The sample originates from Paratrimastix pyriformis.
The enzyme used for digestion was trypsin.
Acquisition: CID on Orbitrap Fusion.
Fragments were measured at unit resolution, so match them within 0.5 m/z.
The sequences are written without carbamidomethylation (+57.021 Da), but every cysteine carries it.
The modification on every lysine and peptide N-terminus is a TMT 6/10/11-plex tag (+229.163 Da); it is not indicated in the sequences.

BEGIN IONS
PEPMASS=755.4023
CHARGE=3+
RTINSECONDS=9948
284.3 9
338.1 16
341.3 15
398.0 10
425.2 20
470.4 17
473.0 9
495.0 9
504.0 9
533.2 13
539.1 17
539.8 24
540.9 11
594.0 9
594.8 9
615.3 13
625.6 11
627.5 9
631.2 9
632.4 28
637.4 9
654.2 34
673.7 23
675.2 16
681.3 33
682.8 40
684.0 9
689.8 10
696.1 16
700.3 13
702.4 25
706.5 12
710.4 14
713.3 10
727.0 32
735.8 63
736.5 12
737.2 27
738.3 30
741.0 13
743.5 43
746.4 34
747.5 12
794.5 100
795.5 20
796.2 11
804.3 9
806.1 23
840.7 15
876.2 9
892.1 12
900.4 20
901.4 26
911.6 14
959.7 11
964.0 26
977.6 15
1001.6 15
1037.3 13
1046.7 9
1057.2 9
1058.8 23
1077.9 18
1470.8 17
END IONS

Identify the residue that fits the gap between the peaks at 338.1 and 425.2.
Gap 87.1: serine (S), residue mass 87.0.

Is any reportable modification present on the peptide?
No, there is none to report.

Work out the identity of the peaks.
* 338.1 = y2
* 425.2 = y3
* 654.2 = y5
* 900.4 = y7
* 1001.6 = y8
* 1470.8 = y12
* 735.8 = y12 2+
* 681.3 = b4
* 794.5 = b5
* 632.4 = b9 2+
* 682.8 = b10 2+
* 806.1 = b12 2+
* 964.0 = b15 2+
* 727.0 = y12-H2O 2+
* 911.6 = b14-H2O 2+
* 795.5 = b5 M+1

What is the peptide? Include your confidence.
IPQLLPDAWTFVNDSYR
Est. probability: 99%

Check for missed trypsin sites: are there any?
Count: 0.